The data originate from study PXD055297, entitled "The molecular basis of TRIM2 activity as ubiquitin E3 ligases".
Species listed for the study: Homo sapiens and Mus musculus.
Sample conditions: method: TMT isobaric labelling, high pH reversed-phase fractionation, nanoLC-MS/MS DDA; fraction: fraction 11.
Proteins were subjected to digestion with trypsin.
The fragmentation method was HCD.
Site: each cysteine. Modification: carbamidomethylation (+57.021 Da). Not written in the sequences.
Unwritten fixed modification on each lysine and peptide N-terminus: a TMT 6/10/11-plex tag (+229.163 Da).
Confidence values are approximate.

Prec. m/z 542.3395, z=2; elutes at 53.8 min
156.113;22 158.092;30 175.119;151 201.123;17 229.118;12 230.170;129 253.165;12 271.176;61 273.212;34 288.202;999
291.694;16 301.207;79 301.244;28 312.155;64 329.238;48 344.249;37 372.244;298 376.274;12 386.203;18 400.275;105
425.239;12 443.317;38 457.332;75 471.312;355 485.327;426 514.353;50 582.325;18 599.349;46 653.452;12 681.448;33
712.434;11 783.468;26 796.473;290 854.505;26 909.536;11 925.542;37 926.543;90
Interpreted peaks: y1 175.119, y2 288.202, y5 599.349, y6 712.434, y7 783.468, b1 301.207, b2 372.244, b3 485.327, b5 681.448, b6 796.473, y1-NH3 158.092, y2-NH3 271.176, y3-NH3 386.203, y5-NH3 582.325, a1 273.212, a2 344.249, a3 457.332, a5 653.452, internal DL-CO 201.123, internal DL 229.118, internal PVD 312.155, internal IPVD 425.239, whole tag 230.170
Top candidate: AAIPVDLR (prob. 98%)
PTMs: only the fixed ones; Chemical formula: C46[13C]4H87N12[15N]O13; Precursor error: -0.6 ppm; Explained intensity: 77%; Bond coverage: 6 of 7; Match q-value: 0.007; From protein: General transcription factor 3C polypeptide 5 (Gtf3c5, Q8R2T8); Organism: Mus musculus